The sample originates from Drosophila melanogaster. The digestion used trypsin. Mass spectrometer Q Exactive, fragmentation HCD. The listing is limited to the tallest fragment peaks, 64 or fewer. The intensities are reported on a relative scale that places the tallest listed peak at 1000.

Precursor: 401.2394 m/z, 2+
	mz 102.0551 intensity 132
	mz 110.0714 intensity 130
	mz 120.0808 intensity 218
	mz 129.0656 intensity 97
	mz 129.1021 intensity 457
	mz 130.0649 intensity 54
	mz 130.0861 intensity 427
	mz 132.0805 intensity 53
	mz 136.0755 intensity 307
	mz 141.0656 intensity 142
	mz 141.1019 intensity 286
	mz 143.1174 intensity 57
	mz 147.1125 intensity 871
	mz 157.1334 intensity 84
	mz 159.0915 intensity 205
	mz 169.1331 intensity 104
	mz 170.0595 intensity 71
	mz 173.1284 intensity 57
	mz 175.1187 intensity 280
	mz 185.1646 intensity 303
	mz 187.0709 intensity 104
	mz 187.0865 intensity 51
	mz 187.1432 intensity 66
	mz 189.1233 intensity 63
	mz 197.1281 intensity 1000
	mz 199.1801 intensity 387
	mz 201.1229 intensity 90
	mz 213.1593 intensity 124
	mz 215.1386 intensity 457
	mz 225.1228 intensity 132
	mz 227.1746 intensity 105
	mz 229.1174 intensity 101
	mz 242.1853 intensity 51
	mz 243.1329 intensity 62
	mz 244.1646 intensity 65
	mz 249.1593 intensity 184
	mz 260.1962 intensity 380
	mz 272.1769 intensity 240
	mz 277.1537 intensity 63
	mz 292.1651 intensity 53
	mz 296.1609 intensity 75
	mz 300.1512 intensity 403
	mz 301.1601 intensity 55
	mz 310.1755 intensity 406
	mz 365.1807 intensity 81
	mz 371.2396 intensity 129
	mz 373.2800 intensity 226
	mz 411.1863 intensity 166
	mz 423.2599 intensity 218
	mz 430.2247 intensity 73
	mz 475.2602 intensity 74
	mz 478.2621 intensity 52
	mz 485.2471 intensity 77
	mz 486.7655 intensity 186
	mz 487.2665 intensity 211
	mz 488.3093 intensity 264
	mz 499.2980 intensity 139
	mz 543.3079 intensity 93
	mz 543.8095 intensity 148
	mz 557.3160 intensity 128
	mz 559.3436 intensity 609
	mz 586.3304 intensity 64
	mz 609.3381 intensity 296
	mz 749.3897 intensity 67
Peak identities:
147.1125	y1 +K
260.1962	y2 +I
373.2800	y3 +L
488.3093	y4 +D
559.3436	y5 +A
243.1329	b2 +EL
129.1021	y1-H2O
130.0861	y1-NH3
242.1853	y2-H2O
225.1228	b2-H2O
296.1609	b3-H2O
411.1863	b4-H2O
102.0551	a1
215.1386	a2
Suggested sequence: ELADLIK (0.99)
Molecular formula: C36H64N8O12 | Monoisotopic mass: 800.4644 Da | Share of listed intensity explained: 35% | Bond coverage: 5 of 6 | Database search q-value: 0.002 | Observed mass: 800.464 Da | Order taken from the database: E1-L2